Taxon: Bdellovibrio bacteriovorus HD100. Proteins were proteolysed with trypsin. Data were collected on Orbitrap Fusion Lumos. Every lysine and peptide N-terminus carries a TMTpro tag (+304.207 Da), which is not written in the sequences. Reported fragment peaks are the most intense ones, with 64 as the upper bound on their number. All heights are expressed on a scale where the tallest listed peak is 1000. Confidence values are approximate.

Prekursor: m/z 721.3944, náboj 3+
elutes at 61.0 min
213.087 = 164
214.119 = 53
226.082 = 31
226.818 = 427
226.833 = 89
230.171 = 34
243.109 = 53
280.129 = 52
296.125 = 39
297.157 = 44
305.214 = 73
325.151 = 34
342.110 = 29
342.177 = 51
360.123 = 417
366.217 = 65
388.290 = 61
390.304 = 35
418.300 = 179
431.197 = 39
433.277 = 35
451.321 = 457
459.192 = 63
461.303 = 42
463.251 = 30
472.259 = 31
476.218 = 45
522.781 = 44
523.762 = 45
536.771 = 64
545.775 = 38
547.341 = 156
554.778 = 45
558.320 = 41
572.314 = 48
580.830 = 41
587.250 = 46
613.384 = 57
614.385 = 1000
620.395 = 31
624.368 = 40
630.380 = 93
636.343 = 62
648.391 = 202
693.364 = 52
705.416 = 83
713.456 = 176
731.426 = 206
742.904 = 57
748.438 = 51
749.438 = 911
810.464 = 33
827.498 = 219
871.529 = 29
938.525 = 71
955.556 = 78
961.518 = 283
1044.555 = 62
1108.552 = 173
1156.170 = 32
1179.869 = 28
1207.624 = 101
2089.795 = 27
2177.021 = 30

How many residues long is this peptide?
Peptide length = 13 residues.

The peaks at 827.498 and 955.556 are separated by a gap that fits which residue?
For a gap of 128.058, the match is glutamine (Q), with residue mass 128.059.

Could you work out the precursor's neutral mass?
With 1.00728 as the proton mass, (m/z − 1.00728) × 3 = 2161.161 Da.

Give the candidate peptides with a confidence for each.
IETTPDM[Oxidation]VQNVYK (confidence 0.99)

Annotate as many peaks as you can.
- 213.09: int PD
- 214.12: int NV
- 243.11: int QN
- 305.21: intact tag
- 342.18: int VQN
- 360.12: int PDM[Oxidation]
- 390.30: a1
- 418.30: b1
- 451.32: y1
- 459.19: int PDM[Oxidation]V
- 547.34: b2
- 587.25: int PDM[Oxidation]VQ
- 614.39: y2
- 620.40: a3
- 630.38: b3-H2O
- 648.39: b3
- 713.46: y3
- 731.43: b4-H2O
- 749.44: b4
- 810.46: y4-NH3
- 827.50: y4
- 938.53: y5-NH3
- 955.56: y5
- 961.52: b6
- 1044.56: b7-CH4SO
- 1108.55: b7
- 1207.62: b8